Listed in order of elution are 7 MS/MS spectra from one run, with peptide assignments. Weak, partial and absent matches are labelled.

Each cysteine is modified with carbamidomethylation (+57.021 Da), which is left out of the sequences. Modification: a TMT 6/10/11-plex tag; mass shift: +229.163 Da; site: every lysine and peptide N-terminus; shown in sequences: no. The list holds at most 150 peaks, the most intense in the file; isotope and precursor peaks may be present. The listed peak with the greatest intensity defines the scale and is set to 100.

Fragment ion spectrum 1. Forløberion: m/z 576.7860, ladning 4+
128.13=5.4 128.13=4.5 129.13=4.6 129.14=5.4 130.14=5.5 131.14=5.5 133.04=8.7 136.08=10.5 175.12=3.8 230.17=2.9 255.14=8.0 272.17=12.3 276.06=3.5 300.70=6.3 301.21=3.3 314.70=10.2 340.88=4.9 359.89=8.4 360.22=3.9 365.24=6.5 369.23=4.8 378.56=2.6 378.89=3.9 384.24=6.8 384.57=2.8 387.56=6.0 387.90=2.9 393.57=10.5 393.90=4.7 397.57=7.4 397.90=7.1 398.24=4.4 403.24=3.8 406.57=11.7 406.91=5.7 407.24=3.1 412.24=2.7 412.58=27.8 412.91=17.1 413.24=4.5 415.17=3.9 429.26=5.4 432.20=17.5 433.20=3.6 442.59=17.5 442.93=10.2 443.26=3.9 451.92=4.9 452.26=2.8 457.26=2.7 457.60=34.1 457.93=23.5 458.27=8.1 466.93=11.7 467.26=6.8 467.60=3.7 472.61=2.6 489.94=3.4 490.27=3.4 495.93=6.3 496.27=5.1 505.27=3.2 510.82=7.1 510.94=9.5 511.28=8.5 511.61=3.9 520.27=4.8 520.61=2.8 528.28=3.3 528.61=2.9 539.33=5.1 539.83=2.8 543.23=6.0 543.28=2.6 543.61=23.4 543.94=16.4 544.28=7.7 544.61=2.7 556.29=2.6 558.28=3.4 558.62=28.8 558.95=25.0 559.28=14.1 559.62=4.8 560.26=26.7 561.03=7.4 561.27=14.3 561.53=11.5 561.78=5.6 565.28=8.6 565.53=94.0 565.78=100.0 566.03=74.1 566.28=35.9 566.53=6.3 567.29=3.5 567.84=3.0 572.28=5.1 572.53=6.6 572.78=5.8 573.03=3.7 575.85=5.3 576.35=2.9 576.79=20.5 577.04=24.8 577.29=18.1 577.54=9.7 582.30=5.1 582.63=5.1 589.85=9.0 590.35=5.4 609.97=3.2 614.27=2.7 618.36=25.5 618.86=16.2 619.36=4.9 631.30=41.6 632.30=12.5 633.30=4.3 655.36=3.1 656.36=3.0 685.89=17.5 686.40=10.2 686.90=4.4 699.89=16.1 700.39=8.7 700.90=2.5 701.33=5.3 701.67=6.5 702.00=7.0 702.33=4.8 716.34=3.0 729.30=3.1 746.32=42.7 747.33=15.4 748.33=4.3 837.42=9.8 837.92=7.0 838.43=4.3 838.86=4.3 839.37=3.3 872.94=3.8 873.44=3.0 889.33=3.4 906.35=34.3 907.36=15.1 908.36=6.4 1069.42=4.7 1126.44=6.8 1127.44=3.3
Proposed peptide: none found

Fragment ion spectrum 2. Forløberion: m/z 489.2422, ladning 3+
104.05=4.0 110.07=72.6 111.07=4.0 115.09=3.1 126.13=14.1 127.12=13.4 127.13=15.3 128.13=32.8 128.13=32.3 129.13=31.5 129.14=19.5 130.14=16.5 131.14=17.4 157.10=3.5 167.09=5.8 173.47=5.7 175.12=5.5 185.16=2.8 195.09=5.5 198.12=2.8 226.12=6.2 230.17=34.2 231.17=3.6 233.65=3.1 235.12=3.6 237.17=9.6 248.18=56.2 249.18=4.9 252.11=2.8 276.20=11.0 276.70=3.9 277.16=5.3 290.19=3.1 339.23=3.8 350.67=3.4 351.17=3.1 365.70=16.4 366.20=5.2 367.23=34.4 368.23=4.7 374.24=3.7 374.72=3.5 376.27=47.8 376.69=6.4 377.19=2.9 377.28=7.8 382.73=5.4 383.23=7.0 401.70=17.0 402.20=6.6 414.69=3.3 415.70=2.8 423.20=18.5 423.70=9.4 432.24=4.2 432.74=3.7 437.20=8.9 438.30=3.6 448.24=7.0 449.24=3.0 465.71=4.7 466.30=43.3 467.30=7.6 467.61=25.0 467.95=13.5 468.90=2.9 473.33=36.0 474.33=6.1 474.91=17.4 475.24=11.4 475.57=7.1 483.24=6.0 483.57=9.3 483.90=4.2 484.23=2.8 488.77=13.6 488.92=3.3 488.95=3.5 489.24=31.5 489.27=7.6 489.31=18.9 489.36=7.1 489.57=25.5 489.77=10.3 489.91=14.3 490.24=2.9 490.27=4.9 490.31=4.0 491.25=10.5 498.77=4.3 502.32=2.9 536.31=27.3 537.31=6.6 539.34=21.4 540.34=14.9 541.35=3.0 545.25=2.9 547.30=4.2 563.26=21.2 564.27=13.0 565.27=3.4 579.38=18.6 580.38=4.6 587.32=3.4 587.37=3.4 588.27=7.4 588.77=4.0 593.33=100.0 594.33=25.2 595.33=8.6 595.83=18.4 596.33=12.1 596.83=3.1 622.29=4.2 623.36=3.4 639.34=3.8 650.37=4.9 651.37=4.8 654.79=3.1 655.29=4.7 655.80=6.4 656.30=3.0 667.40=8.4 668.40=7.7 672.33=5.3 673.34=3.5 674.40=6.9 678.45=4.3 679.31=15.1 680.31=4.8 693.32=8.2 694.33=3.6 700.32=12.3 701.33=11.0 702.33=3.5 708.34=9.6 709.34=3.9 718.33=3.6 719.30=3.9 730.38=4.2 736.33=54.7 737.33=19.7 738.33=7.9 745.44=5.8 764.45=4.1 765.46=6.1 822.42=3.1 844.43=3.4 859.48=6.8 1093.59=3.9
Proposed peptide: no peptide assigned

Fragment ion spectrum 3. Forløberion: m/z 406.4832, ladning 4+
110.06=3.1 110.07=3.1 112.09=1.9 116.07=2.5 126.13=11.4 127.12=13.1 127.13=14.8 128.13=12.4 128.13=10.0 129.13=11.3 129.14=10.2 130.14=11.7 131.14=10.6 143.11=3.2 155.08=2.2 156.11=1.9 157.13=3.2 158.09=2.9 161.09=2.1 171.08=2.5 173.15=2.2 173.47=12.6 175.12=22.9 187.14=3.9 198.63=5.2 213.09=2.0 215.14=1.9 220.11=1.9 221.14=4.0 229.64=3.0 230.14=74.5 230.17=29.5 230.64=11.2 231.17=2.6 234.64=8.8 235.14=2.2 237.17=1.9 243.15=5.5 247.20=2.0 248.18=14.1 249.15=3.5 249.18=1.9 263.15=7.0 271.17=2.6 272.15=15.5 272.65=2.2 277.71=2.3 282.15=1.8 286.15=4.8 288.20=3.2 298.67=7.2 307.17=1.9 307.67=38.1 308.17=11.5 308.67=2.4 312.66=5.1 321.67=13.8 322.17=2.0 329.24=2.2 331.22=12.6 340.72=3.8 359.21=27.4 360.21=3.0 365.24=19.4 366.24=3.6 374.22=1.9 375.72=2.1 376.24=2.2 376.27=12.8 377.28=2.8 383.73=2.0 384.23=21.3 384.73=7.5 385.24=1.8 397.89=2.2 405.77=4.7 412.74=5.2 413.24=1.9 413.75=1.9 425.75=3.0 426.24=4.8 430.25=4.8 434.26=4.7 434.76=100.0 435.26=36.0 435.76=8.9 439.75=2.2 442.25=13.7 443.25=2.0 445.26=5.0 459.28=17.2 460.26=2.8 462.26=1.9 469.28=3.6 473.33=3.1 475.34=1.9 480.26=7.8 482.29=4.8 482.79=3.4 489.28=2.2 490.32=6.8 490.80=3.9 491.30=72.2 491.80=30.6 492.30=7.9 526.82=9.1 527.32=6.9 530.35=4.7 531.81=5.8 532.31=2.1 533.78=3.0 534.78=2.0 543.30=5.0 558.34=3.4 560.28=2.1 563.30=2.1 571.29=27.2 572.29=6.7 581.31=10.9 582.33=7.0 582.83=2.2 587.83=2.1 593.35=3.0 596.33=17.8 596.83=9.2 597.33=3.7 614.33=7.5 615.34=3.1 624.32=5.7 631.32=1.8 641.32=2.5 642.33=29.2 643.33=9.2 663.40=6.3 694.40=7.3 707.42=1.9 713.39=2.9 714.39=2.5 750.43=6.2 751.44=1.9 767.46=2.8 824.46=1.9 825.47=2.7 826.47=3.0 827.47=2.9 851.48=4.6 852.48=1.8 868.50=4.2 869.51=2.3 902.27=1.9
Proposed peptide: not identified

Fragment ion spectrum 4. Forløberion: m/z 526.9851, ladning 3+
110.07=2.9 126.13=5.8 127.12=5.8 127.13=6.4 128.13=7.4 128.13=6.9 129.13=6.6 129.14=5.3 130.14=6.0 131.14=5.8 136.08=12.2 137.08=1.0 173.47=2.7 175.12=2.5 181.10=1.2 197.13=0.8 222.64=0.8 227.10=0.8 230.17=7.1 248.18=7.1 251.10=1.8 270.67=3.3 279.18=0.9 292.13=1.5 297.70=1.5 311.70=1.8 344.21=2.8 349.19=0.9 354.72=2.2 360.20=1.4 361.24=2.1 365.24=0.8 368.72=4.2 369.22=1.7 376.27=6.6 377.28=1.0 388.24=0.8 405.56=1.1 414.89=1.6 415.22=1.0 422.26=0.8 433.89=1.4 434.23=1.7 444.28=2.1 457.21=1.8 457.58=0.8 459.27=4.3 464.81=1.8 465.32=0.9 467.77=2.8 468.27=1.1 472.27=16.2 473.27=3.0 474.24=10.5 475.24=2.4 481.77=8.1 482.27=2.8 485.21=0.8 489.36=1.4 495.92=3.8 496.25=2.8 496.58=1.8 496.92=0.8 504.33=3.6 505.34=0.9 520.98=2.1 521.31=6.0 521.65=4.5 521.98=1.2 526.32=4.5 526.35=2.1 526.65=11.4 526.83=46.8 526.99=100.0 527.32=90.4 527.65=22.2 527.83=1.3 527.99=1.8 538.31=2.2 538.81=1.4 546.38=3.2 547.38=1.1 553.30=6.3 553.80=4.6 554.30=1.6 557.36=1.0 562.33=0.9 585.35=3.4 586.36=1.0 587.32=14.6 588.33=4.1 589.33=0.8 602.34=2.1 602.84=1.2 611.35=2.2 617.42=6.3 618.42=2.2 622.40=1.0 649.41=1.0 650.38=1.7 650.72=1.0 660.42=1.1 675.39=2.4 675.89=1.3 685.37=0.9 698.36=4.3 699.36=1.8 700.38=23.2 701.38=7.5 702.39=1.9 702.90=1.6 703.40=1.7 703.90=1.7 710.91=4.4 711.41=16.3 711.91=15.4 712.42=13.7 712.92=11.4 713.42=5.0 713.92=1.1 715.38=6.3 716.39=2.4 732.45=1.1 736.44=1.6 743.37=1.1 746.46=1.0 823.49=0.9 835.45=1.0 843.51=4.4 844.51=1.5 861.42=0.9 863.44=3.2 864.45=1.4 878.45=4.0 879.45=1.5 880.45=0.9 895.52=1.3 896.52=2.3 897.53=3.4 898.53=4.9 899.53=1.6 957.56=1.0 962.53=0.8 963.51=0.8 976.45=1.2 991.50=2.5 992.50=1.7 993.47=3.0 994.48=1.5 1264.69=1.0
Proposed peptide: MEKDLQK
Estimated confidence: very low
Fragment assignments: [(126.13, "reporter"), (127.12, "reporter"), (127.13, "reporter"), (128.13, "reporter"), (128.13, "reporter"), (129.13, "reporter"), (129.14, "reporter"), (130.14, "reporter"), (131.14, "reporter"), (230.17, "whole tag"), (376.27, "y(1)"), (377.28, "y(1) M+1"), (481.77, "b(4)^2+"), (482.27, "b(4)^2+ M+1"), (504.33, "y(2)"), (505.34, "y(2) M+1"), (520.98, "p-H2O^3+"), (521.31, "p-NH3^3+"), (521.65, "p-NH3^3+ M+1"), (521.98, "p-NH3^3+ M+2"), (526.99, "p^3+"), (527.32, "p^3+ M+1"), (527.65, "p^3+ M+2"), (527.99, "p^3+ M+3"), (538.31, "b(5)^2+"), (538.81, "b(5)^2+ M+1"), (602.34, "b(6)^2+"), (602.84, "b(6)^2+ M+1"), (617.42, "y(3)"), (618.42, "y(3) M+1"), (732.45, "y(4)"), (962.53, "b(4)")]
Apparently also in the isolation window: NQIDYQINNAR, charge 3, m/z 526.61; its peaks: y(1) 175.12, y(3) 360.20, b(2) 472.27, y(4) 474.24, b(3) 585.35, y(5) 587.32, b(4) 700.38, y(6) 715.38, b(5) 863.44, y(7) 878.45, b(6) 991.50, y(8) 993.47

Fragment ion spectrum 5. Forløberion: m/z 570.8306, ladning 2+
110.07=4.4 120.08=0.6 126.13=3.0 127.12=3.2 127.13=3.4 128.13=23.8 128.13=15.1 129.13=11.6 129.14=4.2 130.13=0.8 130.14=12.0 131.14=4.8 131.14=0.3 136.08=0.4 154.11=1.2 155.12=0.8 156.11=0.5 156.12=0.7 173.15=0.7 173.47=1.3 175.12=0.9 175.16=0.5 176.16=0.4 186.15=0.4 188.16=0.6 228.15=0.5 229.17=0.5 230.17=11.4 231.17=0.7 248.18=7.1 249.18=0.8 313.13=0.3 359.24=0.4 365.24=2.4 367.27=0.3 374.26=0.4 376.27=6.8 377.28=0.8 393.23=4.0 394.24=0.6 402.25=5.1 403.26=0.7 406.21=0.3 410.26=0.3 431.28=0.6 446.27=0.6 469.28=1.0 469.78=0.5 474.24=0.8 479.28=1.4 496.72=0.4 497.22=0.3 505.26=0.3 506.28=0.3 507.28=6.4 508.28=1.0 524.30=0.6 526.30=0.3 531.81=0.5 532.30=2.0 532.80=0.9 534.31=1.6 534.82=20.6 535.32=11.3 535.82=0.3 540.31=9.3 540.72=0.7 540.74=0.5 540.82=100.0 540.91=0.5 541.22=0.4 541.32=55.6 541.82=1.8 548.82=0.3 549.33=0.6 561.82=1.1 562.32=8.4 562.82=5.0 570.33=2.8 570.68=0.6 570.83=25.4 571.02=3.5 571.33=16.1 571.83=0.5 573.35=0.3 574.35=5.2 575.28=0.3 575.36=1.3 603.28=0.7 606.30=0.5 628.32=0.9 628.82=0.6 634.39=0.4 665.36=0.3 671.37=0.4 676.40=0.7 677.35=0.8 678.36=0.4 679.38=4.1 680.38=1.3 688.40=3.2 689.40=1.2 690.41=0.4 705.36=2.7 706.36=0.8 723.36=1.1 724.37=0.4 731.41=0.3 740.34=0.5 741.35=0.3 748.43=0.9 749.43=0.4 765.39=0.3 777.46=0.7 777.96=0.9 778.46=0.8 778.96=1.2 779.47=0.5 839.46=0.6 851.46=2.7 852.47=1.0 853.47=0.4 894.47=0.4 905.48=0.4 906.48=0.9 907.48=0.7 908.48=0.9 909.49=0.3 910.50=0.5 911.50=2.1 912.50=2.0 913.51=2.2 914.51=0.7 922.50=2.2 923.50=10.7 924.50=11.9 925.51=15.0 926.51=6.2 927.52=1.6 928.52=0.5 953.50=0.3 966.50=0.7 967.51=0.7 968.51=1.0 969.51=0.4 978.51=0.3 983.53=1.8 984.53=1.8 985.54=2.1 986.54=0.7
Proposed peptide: unidentified

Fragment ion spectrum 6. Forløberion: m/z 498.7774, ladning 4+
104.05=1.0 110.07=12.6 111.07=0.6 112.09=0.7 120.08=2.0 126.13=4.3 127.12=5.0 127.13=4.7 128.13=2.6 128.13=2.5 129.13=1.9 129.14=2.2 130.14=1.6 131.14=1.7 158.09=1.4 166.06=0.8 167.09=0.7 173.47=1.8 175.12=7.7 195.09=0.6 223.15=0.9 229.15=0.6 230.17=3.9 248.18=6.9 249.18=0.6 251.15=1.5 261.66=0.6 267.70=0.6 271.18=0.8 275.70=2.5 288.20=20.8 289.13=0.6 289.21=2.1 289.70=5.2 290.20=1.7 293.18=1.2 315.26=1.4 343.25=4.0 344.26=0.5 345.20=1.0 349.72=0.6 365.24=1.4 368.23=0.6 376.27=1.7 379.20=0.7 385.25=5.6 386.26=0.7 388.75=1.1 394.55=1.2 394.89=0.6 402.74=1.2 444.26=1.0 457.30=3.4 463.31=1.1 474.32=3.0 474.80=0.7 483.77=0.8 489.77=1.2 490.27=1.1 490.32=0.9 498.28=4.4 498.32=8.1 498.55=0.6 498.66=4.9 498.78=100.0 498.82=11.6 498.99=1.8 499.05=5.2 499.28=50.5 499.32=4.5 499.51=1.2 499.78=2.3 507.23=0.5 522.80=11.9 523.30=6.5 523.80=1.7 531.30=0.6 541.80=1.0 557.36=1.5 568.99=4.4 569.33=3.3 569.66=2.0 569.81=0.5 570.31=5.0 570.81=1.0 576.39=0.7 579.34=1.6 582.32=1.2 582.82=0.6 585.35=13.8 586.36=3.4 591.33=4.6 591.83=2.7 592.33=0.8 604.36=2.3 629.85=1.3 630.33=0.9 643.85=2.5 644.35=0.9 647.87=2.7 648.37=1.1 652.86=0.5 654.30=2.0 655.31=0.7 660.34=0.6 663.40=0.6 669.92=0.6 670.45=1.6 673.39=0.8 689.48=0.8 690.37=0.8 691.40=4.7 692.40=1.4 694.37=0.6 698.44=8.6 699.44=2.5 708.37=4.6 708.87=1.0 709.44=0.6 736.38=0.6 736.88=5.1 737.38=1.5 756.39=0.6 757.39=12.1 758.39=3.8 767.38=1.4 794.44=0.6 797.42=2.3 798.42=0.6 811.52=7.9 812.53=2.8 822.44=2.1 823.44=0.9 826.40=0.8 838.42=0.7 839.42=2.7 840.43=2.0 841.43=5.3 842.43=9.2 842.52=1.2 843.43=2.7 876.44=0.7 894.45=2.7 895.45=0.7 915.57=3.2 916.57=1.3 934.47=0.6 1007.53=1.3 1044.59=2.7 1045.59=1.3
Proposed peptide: no confident match

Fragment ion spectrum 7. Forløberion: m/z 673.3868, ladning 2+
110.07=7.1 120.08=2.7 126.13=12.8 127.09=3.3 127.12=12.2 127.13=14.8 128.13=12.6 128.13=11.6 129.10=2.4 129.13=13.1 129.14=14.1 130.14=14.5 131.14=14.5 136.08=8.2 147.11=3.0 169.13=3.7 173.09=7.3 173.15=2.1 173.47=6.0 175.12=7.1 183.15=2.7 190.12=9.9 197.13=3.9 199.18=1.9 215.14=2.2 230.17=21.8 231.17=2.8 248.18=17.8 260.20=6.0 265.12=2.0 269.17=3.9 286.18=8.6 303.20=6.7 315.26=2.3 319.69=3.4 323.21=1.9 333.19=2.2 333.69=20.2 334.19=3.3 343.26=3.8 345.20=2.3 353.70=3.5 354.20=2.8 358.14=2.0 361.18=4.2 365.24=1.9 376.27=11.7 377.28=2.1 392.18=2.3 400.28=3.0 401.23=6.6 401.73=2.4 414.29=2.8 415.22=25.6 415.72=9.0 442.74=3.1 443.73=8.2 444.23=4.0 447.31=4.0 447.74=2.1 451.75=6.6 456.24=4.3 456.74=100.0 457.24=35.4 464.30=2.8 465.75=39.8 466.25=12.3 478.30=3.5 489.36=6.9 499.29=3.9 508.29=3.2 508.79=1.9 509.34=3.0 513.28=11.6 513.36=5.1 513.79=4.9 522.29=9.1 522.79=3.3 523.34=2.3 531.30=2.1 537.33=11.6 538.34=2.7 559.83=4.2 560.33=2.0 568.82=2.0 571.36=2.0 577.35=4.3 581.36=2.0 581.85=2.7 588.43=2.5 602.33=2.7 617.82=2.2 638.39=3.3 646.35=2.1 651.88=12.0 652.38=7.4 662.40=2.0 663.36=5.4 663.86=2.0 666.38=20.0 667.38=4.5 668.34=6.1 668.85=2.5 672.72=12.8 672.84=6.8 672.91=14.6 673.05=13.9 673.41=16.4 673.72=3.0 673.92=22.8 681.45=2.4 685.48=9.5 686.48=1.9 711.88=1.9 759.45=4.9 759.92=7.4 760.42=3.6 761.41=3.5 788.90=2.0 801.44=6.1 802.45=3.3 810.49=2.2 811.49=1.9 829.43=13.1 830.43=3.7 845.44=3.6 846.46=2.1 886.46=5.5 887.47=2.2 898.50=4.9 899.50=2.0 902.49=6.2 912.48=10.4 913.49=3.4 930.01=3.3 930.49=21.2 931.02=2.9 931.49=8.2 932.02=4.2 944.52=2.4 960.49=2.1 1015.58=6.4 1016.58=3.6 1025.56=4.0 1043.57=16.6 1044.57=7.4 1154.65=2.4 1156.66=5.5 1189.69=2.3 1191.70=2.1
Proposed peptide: unknown

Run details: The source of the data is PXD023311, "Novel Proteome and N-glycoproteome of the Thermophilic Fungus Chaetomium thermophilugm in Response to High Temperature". Source organism: Thermochaetoides thermophila. Digestion of the proteins employed trypsin. Data were collected with HCD fragmentation on Q Exactive Plus.